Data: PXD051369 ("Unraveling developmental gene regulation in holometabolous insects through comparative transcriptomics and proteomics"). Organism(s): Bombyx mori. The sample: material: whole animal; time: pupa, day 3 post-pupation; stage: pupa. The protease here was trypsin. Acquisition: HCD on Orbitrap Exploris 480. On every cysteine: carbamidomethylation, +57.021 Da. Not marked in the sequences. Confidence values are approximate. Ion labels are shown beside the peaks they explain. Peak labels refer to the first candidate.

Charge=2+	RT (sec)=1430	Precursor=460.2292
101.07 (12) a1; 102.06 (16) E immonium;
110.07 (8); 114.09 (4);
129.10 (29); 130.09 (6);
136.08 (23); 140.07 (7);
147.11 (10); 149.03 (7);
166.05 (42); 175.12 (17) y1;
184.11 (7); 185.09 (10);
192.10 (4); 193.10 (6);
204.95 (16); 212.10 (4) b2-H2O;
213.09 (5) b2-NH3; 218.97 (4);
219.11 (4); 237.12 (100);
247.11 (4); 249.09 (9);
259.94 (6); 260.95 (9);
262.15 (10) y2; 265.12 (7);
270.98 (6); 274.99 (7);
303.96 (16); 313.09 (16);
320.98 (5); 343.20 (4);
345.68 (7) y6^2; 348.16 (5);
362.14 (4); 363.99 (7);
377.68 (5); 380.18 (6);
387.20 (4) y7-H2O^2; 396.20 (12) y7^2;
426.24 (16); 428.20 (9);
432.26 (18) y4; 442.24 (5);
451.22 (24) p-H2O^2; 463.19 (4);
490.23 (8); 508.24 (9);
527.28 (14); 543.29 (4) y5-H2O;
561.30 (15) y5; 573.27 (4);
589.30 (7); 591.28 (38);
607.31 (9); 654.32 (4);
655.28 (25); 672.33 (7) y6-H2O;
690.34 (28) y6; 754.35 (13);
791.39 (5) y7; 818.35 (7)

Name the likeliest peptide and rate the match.
#1 QTEEGLSR | 0.99

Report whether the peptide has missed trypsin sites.
Zero missed sites.

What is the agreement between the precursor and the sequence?
With a calculated m/z of 460.2276, the error comes to +3.4 ppm.